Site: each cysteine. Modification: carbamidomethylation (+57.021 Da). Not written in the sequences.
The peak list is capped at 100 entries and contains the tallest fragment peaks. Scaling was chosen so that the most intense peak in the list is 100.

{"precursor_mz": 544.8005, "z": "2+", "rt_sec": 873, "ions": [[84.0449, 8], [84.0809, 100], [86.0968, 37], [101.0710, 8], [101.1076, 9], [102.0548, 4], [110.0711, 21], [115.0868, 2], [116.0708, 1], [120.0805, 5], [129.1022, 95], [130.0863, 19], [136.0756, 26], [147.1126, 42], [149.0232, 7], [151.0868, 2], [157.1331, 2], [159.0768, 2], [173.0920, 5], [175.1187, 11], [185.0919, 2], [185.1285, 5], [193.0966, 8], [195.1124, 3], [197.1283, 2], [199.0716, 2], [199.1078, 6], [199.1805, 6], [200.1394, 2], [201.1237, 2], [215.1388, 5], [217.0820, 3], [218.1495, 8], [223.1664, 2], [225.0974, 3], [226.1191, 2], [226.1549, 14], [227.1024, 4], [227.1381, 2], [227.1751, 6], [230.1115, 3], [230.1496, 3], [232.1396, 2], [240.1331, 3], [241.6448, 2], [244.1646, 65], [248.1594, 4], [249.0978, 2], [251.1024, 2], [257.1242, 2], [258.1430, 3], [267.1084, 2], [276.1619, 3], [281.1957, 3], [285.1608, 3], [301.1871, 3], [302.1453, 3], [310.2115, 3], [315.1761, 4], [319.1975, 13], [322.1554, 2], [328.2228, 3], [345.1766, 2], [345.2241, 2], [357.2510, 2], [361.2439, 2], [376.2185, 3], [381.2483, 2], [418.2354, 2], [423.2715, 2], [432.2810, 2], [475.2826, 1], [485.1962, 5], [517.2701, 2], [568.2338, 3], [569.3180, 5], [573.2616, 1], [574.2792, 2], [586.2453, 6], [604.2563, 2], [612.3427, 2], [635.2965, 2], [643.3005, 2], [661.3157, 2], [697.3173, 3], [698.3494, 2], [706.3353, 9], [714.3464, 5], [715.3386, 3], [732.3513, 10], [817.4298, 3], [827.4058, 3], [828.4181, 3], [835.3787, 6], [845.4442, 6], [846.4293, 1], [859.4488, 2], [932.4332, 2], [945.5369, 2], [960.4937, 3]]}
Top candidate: KTDTQSAIPK 0.99
Modified residues: none; Elemental formula: C46H81N13O17; Calculated monoisotopic mass: 1087.5873 Da; Error: -0.8 ppm; Share of listed intensity explained: 60%; Bond coverage: 8 of 9; Species: Schistosoma mansoni; Precursor neutral mass: 1087.586 Da
Peak labels: {"Q-NH3 immonium": 84.04, "K-NH3 immonium": 84.08, "L/I immonium": 86.10, "Q immonium": 101.07, "a1+": 101.11, "y1-H2O+": 129.10, "y1-NH3+": 130.09, "y1+": 147.11, "y2-H2O+": 226.15, "y2-NH3+": 227.14, "b2+": 230.15, "y2+": 244.16, "b6-H2O++": 322.16, "b3+": 345.18, "y3+": 357.25, "b5+": 574.28, "b6-H2O+": 643.30, "b6+": 661.32, "b7-H2O+": 714.35, "b7+": 732.35, "b8-NH3+": 828.42, "b8+": 845.44, "y8+": 859.45, "y9+": 960.49}

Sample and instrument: The analysed material came from Schistosoma mansoni. Sample details: material: male posterior third (back end); time: adult, 45 days after mouse infection; sex: male. The digestion used trypsin.